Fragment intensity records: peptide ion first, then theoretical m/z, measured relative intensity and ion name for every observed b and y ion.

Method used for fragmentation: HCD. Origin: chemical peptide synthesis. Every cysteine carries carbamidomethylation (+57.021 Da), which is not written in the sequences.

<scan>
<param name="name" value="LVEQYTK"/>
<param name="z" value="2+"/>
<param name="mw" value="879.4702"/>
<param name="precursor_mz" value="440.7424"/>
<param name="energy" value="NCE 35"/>
<masses>147.113 213.160 248.160 411.224 539.282 668.325 767.393</masses>
<heights>23 25 49 54 20 100 49</heights>
<assignment>"y1" "b2" "y2" "y3" "y4" "y5" "y6"</assignment>
</scan>

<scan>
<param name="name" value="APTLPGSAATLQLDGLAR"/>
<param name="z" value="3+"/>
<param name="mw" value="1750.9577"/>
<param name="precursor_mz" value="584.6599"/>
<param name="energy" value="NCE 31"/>
<masses>169.097 175.119 246.156 270.145 322.690 359.240 383.229 386.719 416.262 443.261 531.289 644.373 685.375 695.372 766.409 772.431 867.457 885.515 980.541 986.563 1108.600</masses>
<heights>5 19 9 6 3 3 9 2 51 2 65 100 6 3 6 55 13 11 4 5 2</heights>
<assignment>"b2" "y1" "y2" "b3" "y6++" "y3" "b4" "y7++" "y4" "y8++" "y5" "y6" "y14++" "b8" "b9" "y7" "b10" "y8" "b11" "y9" "b12"</assignment>
</scan>

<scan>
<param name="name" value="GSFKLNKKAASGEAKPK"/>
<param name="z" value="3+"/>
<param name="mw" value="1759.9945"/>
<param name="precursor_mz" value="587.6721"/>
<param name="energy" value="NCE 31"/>
<masses>147.113 244.166 292.129 420.224 452.274 487.793 493.785 523.311 533.308 557.833 566.827 614.854 629.362 647.351 659.859 671.396 695.378 716.394 735.444 759.425 775.446 787.431 808.978 858.468 986.563</masses>
<heights>29 100 7 8 74 61 17 61 25 8 15 15 24 12 19 29 19 43 20 71 18 36 10 51 7</heights>
<assignment>"y1" "y2" "b3" "b4" "b8++" "b9++" "y10++" "b10++" "b5" "y11++" "b11++" "y12++" "y6" "b6" "b13++" "y13++" "b14++" "y7" "y14++" "b15++" "b7" "y8" "y15++" "y9" "y10"</assignment>
</scan>

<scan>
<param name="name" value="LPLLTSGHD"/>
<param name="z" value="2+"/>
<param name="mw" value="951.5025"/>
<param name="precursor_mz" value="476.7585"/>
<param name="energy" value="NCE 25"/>
<masses>211.144 271.104 324.228 328.125 371.690 410.240 415.157 420.217 437.312 516.205 629.289 742.373 839.426</masses>
<heights>19 2 11 2 1 6 4 100 4 23 28 31 15</heights>
<assignment>"b2" "y2" "b3" "y3" "y7++" "b8++" "y4" "y8++" "b4" "y5" "y6" "y7" "y8"</assignment>
</scan>

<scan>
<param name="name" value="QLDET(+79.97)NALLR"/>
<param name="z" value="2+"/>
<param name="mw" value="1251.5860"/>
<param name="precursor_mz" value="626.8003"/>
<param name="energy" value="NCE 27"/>
<masses>175.119 242.150 288.203 357.177 401.287 472.324 506.229 586.367 767.381 1011.451</masses>
<heights>89 38 79 10 64 42 10 58 30 100</heights>
<assignment>"y1" "b2" "y2" "b3" "y3" "y4" "y8++" "y5" "y6" "y8"</assignment>
</scan>

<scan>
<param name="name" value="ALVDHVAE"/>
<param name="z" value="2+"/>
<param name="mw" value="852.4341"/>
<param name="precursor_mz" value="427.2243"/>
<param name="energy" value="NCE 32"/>
<masses>148.060 185.128 219.098 284.197 318.166 455.225 536.283 570.252 635.351 669.320 706.388 782.404</masses>
<heights>64 98 26 3 6 46 38 48 29 100 8 12</heights>
<assignment>"y1" "b2" "y2" "b3" "y3" "y4" "b5" "y5" "b6" "y6" "b7" "y7"</assignment>
</scan>

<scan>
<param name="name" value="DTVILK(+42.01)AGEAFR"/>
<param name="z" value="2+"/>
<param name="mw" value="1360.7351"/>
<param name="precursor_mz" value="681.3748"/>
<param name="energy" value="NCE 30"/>
<masses>175.119 217.082 316.150 322.187 393.224 410.719 429.234 467.261 522.267 523.803 542.318 579.289 650.326 712.424 783.461 820.431 933.515 1046.599 1145.668</masses>
<heights>10 13 53 6 13 7 36 12 7 8 9 55 88 4 2 90 100 55 4</heights>
<assignment>"y1" "b2" "b3" "y2" "y3" "y7++" "b4" "y8++" "y4" "y9++" "b5" "y5" "y6" "b6" "b7" "y7" "y8" "y9" "y10"</assignment>
</scan>

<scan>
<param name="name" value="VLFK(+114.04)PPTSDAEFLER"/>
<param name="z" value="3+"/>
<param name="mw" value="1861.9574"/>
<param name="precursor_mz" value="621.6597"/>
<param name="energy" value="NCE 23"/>
<masses>175.119 213.160 360.228 417.246 483.730 550.293 564.314 602.366 631.307 650.333 693.357 752.376 764.394 825.910 879.421 882.452 966.453 1164.553 1261.606</masses>
<heights>4 43 4 5 2 4 12 10 100 3 13 28 8 91 5 13 8 4 42</heights>
<assignment>"y1" "b2" "b3" "y3" "y8++" "b9++" "y4" "b4" "y11++" "b11++" "y5" "y12++" "y6" "y13++" "y7" "y14++" "y8" "y10" "y11"</assignment>
</scan>

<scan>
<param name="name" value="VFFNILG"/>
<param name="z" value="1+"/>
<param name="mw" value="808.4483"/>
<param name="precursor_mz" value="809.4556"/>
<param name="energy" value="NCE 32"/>
<masses>189.123 247.144 302.207 394.213 416.250 508.255 621.340 734.424</masses>
<heights>5 100 2 44 1 73 49 4</heights>
<assignment>"y2" "b2" "y3" "b3" "y4" "b4" "b5" "b6"</assignment>
</scan>

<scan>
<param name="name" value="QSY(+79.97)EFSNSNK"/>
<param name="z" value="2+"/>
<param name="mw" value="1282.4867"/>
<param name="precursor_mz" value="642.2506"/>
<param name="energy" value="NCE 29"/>
<masses>147.113 261.156 348.188 462.231 549.263 696.331 825.374 1068.403 1155.435</masses>
<heights>56 18 38 23 100 91 16 36 22</heights>
<assignment>"y1" "y2" "y3" "y4" "y5" "y6" "y7" "y8" "y9"</assignment>
</scan>

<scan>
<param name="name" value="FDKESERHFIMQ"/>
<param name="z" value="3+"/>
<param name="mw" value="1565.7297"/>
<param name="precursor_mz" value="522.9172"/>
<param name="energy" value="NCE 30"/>
<masses>147.076 263.103 278.117 391.198 446.712 515.241 520.240 588.775 645.317 652.824 710.338 710.838 892.416 1029.475 1176.543</masses>
<heights>73 3 32 2 1 18 2 78 100 5 7 42 1 2 1</heights>
<assignment>"y1" "b2" "y2" "b3" "b7++" "b8++" "b4" "y9++" "b10++" "y10++" "y11++" "b11++" "b7" "b8" "y9"</assignment>
</scan>

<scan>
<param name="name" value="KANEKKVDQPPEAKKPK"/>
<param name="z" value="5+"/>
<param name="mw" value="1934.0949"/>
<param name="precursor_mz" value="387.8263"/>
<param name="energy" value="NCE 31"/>
<masses>147.113 200.139 244.166 250.681 286.200 298.852 305.175 314.182 350.211 372.261 399.248 399.745 443.225 447.774 457.259 500.355 521.288 569.814 571.320 571.393 700.435 797.488 798.483</masses>
<heights>22 37 94 3 53 12 19 3 3 47 100 44 9 78 28 16 19 6 6 25 16 19 9</heights>
<assignment>"y1" "b2" "y2" "y4++" "y5++" "y8+++" "b8+++" "b3" "b6++" "y3" "y7++" "b7++" "b4" "y8++" "b8++" "y4" "b9++" "b10++" "b5" "y5" "y6" "y7" "b7"</assignment>
</scan>

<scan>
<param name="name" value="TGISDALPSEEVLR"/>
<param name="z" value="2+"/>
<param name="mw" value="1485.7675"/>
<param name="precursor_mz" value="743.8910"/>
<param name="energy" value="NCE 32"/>
<masses>159.076 175.119 272.160 288.203 359.193 387.271 415.224 474.219 516.314 545.257 645.357 658.341 732.389 829.441 942.525 1013.563 1128.589 1215.622</masses>
<heights>4 4 4 2 4 3 3 2 4 7 2 2 3 100 16 15 10 25</heights>
<assignment>"b2" "y1" "b3" "y2" "b4" "y3" "y7++" "b5" "y4" "b6" "y5" "b7" "y6" "y7" "y8" "y9" "y10" "y11"</assignment>
</scan>

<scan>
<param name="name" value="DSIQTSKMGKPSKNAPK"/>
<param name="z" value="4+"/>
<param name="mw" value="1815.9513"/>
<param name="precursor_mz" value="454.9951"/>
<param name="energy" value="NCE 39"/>
<masses>147.113 203.066 244.166 315.203 371.216 429.246 458.590 463.775 501.277 525.272 529.295 557.341 593.342 636.858 644.373 687.382 741.425 751.411 869.520 926.542 1057.582</masses>
<heights>58 24 70 14 52 19 7 10 8 4 25 10 10 14 25 37 100 8 5 18 10</heights>
<assignment>"y1" "b2" "y2" "y3" "y7++" "y4" "y13+++" "y9++" "y14+++" "b15+++" "y10++" "y5" "y11++" "y12++" "y6" "y13++" "y7" "y14++" "y8" "y9" "y10"</assignment>
</scan>